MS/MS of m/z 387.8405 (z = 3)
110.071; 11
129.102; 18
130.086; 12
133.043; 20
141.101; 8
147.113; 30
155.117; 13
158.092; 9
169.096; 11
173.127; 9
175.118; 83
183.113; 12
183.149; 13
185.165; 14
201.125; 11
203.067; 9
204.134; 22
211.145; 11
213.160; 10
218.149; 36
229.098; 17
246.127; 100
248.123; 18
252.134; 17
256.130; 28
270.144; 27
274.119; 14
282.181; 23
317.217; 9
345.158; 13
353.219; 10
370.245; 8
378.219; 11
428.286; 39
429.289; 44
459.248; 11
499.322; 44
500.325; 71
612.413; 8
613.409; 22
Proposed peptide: no peptide assigned
Precursor neutral mass: 1160.500 Da

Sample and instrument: This one is from Bos taurus. Recorded for this sample: strain: Holstein; material: rumen epithelium. Enzymatic digestion was performed using trypsin. MS instrument: Q Exactive HF | fragmentation: HCD.